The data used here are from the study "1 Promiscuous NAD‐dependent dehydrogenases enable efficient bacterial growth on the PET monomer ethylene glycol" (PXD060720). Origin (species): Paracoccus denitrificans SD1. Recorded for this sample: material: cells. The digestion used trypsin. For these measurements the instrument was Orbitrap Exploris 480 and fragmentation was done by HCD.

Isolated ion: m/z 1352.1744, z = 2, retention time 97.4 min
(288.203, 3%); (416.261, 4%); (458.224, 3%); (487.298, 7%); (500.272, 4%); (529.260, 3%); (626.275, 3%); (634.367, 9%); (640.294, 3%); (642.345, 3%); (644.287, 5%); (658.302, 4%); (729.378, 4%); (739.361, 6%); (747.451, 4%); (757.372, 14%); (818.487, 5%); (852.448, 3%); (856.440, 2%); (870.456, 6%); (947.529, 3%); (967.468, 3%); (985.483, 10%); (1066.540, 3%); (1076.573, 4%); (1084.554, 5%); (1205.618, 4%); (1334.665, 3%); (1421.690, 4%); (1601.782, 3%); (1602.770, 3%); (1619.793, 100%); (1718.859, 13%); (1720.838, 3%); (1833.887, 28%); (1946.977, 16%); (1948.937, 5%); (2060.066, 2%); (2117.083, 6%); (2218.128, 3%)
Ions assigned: 1619.793 is y14, 1833.887 is y16, 1946.977 is y17, 757.372 is b8, 1718.859 is y15, 985.483 is b10, 634.367 is y5, 487.298 is y4, 2117.083 is y19, 870.456 is b9, 739.361 is b8-H2O, 1084.554 is b11, 644.287 is b7, 818.487 is y7, 729.378 is a8, 1421.690 is y12, 1076.573 is y9, 1205.618 is y10, 416.261 is y3, 747.451 is y6, 1602.770 is y14-NH3, 1601.782 is y14-H2O, 1066.540 is b11-H2O, 852.448 is b9-H2O, 967.468 is b10-H2O, 626.275 is b7-H2O, 947.529 is y8, 1334.665 is y11, 2218.128 is y20, 288.203 is y2, 2060.066 is y18
Suggested sequence: VEAGETGLIDVPTSEEEEALFAQIR - 99%
Modified residues: none
Calculated monoisotopic mass: 2702.3287 Da
Error: +2.1 ppm
Matched intensity: 91%
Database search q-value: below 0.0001
From protein: Adenosylhomocysteinase (ahcY, A1B5H5)
Residues: 142-166
Species: Paracoccus denitrificans
Observed mass: 2702.334 Da